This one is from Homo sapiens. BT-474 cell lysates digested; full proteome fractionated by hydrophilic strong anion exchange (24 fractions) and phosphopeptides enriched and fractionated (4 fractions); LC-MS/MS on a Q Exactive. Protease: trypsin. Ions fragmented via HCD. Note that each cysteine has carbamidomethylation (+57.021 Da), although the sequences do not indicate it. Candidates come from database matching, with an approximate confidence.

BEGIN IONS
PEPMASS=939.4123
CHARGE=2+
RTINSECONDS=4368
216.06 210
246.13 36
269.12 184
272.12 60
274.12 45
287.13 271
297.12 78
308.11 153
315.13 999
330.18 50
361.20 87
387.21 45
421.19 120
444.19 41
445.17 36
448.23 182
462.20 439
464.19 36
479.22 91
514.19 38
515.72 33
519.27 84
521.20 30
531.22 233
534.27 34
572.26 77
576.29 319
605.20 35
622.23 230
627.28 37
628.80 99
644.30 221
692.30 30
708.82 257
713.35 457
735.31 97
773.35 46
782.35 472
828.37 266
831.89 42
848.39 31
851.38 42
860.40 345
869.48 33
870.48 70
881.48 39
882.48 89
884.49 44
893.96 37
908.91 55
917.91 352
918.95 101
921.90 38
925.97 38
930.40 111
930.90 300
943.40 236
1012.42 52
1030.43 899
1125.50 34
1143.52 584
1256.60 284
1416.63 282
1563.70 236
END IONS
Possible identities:
1. (carb)-DGVFCLLSDDHGASWR - 99%
Mods: carbamylation on the N-terminus
Molecular formula: C80H116N24O27S
Mass error: -3.3 ppm
Share of listed intensity explained: 82%
Bonds covered: 14 of 15
Protein's organism: Homo sapiens
Observed mass: 1876.810 Da
Fragment annotation: {"b2+": 216.06, "internal CL-CO": 246.13, "internal CL": 274.12, "a3+": 287.13, "b3-H2O+": 297.12, "internal FC": 308.11, "b3+": 315.13, "y2+": 361.20, "internal CLL": 387.21, "internal FCL": 421.19, "b4-H2O+": 444.19, "y3+": 448.23, "b4+": 462.20, "internal GVFC": 464.19, "y9++": 515.72, "y4+": 519.27, "internal FCLL": 534.27, "y10++": 572.26, "y5+": 576.29, "b5+": 622.23, "y11++": 628.80, "y12++": 708.82, "y6+": 713.35, "b6+": 735.31, "y13-H2O++": 773.35, "y13++": 782.35, "y7+": 828.37, "y14++": 831.89, "b7+": 848.39, "y15-H2O++": 851.38, "y15++": 860.40, "precursor-H2O++": 930.40, "precursor-NH3++": 930.90, "y8+": 943.40, "y9-H2O+": 1012.42, "y9+": 1030.43, "y10-H2O+": 1125.50, "y10+": 1143.52, "y11+": 1256.60, "y12+": 1416.63, "y13+": 1563.70}